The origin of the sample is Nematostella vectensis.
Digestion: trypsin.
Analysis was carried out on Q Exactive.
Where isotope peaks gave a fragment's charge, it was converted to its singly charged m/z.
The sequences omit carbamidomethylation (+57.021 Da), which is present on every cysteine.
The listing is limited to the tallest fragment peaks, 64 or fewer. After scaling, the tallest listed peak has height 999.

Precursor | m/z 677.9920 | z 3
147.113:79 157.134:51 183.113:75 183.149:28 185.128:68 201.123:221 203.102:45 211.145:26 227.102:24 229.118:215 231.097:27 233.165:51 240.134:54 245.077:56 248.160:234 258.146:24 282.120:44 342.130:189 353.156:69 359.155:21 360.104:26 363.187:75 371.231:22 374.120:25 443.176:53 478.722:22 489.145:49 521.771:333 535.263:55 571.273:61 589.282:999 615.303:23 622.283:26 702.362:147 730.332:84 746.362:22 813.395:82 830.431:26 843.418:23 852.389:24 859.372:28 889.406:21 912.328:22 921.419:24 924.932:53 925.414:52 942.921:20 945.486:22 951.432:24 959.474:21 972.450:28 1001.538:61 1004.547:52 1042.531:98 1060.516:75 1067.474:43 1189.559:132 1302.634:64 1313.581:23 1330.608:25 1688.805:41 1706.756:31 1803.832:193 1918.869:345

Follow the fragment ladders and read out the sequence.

The precursor ion (m/z 677.9920, charge 3+) has a neutral mass of 2030.954 Da.

y series | from C-terminus | start H2O + H+ (19.018):
y1 147.113: +128.095 = K
y2 248.160: +101.047 = T
y3 363.187: +115.027 = D
y5 589.282: +226.095 = possibly E + P (order not shown)
y6 702.362: +113.080 = L/I
y7 830.431: +128.069 = Q
y8 959.474: +129.043 = E
y9 1060.516: +101.042 = T
y10 1189.559: +129.043 = E
y11 1302.634: +113.075 = L/I
y? 1688.805: +386.171 = a gap, left open
y? 1803.832: +115.027 = D
y? 1918.869: +115.037 = D
Subtract the last y ion from the whole peptide (MH+): 113.09 = L/I

In the b series, reading runs from the N-terminus and begins at a proton (1.007):
b2 229.118: +228.111 = possibly D + L/I, or E + V, or M + P (order not shown)
b? 730.332: +501.214 = a gap, left open
b? 843.418: +113.086 = L/I
b? 972.450: +129.032 = E
b? 1330.608: +358.158 = a gap, left open

What the steps support is LDD[gap 386.171]LETEQL[gap 226.095]DTK; they leave the rest open. L stands for leucine or isoleucine, which have the same mass.

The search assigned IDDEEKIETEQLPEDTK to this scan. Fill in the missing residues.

- EEK: calculated 386.180, observed 386.171
- PE: calculated 226.095, observed 226.095
The peptide's calculated mass is 2030.953 Da.

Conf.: high, 99%
Peak annotations: y5 (589.282); y16 (1918.869); y2 (248.160); a2 (201.123); b2 (229.118); y15 (1803.832); internal PED (342.130); y6 (702.362); y10 (1189.559); b6 (730.332); y7-NH3 (813.395); y1 (147.113); y3 (363.187); y9 (1060.516); y11 (1302.634); y5-H2O (571.273); internal DE (245.077); internal EK-H2O (240.134); internal PEDT (443.176); internal DDEE (489.145); internal ET-CO (203.102); y14 (1688.805); b8 (972.450); internal LP-CO (183.149); internal ET (231.097); internal DDE (360.104); internal LP (211.145); y7 (830.431); internal DEE (374.120); b11 (1330.608); internal PE (227.102); y16-NH3^2 (951.432); internal EK (258.146); b7 (843.418); b11-NH3 (1313.581); internal EKI (371.231); y8 (959.474); internal TEQ (359.155)